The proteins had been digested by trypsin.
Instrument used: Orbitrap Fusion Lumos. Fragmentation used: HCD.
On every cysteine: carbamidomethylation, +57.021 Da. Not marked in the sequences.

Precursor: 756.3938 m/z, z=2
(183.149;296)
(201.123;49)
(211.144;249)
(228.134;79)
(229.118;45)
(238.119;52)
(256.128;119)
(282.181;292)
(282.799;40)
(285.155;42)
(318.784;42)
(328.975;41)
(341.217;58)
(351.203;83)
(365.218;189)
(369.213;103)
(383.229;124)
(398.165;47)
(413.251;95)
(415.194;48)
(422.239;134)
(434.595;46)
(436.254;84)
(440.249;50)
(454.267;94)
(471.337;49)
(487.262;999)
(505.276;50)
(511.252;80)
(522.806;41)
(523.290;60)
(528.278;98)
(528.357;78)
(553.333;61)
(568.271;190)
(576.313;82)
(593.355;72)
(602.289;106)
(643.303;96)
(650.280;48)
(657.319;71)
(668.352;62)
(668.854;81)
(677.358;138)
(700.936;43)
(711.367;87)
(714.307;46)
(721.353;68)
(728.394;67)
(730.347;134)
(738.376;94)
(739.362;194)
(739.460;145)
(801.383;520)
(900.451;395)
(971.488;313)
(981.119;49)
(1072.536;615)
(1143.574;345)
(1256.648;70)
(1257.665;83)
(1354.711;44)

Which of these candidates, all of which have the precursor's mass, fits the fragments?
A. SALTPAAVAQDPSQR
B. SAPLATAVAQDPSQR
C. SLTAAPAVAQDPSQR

Answer: B
The counts of b and y ions that match are 7 for A, 13 for B and 7 for C.

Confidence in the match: firm, 99%
What each peak is: 183.149 is internal PL-CO, 211.144 is internal PL, 228.134 is a3, 238.119 is b3-H2O, 256.128 is b3, 282.181 is internal APL, 341.217 is a4, 351.203 is b4-H2O, 369.213 is b4, 383.229 is internal PLAT, 422.239 is b5-H2O, 440.249 is b5, 454.267 is internal PLATA, 487.262 is y4, 523.290 is b6-H2O, 553.333 is internal PLATAV, 602.289 is y5, 668.352 is y13-H2O++, 668.854 is y13-H2O++ isotope, 677.358 is y13++, 730.347 is y6, 801.383 is y7, 900.451 is y8, 971.488 is y9, 1072.536 is y10, 1143.574 is y11, 1256.648 is y12